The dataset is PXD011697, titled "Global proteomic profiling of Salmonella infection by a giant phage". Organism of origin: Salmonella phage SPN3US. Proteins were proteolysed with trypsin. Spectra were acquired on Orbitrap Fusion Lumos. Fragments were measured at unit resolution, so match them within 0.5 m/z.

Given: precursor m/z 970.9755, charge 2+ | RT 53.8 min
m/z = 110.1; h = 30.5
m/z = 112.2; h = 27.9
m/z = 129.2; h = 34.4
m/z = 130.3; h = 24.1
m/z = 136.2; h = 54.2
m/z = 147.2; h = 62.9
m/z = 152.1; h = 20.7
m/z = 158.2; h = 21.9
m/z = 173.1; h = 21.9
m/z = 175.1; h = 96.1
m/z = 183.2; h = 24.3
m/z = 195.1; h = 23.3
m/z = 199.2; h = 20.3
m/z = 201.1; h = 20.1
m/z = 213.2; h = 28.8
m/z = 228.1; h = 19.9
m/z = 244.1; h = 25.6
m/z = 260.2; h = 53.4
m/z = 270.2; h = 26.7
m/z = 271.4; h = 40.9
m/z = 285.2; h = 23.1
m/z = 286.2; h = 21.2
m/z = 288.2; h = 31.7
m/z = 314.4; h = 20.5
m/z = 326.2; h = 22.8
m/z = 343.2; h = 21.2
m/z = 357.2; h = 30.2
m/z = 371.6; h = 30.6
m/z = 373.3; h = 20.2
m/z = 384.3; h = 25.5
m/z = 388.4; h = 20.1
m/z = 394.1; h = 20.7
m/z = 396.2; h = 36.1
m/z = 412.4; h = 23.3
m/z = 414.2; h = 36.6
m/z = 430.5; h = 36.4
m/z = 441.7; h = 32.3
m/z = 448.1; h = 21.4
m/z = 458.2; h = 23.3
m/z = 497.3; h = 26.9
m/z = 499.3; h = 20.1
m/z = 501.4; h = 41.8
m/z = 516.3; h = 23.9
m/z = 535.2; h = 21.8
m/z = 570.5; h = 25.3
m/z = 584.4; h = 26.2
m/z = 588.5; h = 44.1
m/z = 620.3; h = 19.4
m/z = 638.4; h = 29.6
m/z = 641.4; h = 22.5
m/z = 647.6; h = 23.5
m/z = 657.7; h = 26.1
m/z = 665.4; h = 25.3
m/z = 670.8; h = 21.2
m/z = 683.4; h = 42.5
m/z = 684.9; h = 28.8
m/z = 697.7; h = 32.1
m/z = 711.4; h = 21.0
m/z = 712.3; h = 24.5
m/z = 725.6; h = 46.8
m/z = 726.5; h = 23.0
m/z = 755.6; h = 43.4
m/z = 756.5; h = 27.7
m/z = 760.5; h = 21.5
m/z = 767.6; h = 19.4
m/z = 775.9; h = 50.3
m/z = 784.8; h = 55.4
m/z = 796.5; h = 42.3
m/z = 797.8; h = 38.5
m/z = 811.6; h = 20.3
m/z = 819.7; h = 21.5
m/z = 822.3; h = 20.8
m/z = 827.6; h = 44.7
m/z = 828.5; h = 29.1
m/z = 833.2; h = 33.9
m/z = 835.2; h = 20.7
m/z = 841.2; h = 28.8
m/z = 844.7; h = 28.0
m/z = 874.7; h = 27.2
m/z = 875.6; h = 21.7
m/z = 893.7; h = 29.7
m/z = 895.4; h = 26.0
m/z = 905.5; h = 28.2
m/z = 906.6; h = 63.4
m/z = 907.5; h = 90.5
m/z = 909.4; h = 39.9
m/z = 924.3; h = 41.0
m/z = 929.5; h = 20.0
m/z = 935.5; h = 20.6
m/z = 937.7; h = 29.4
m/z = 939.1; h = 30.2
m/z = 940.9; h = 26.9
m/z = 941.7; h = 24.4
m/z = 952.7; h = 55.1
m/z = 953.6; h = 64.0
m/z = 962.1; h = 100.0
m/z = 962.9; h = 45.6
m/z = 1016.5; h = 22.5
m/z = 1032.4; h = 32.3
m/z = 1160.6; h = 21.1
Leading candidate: EASSGSFDNHLAHSAGLIK, confident
Mods: none; Molecular formula: C83H129N25O29; Theoretical neutral mass: 1939.9388 Da; Precursor mass error: -1.2 ppm; Explained intensity: 34%; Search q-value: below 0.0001; Order taken from the database: S4-G5, S6-D8
Peak assignments: 110.1 imm(H); 129.2 y1-18; 147.2 y1; 173.1 a2; 183.2 b2-18; 201.1 b2; 260.2 y2 or a3; 270.2 b3-18; 288.2 b3; 357.2 b4-18; 373.3 y3; 412.4 y4-18; 414.2 b5-18; 430.5 y4; 501.4 y5; 570.5 y6-18; 588.5 y6; 638.4 a7 or y12^2+; 725.6 y7; 726.5 y7 M+1; 755.6 y14^2+; 796.5 y8; 827.6 y16^2+; 895.4 b9; 906.6 y18^2+; 909.4 y9; 962.1 parent-18^2+; 1032.4 b10; 1160.6 y11